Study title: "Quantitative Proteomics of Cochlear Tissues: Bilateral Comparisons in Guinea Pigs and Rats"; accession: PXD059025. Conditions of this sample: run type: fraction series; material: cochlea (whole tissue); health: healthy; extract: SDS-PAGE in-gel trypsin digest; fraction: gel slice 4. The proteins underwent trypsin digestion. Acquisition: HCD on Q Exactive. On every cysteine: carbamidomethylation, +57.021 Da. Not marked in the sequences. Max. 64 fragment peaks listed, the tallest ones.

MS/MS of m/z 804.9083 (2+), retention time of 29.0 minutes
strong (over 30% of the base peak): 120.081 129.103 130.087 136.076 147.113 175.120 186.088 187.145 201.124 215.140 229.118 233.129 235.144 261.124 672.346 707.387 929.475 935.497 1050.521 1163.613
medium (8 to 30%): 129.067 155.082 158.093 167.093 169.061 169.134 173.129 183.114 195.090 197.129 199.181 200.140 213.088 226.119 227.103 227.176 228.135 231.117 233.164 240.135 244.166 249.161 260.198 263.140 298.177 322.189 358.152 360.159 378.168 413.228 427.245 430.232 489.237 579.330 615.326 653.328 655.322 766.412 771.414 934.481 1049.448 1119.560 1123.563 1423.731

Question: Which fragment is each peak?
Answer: y1 +R at 175.120, y4 +FKE at 579.330, y6 +GA at 707.387, y8 +EV at 935.497, y9 +D at 1050.521, y10 +I at 1163.613, y12 +PY at 1423.731, b2 +GQ at 186.088, b12^2 at 653.328, y11-NH3^2 at 655.322, b2-NH3 at 169.061, a2 at 158.093, internal VGA at 228.135, internal PYID at 489.237, immonium F at 120.081, immonium Y at 136.076

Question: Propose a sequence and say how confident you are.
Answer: GQPYIDEVGAFKER (very strong, 99%)

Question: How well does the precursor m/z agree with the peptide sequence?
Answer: A theoretical m/z of 804.9045 puts the error at +4.8 ppm.

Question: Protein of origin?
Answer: Myelin protein P0 (MPZ, H0WE32, Cavia porcellus), residues 85 to 98.

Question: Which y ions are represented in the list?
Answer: y1, y4, y6, y8, y9, y10 and y12.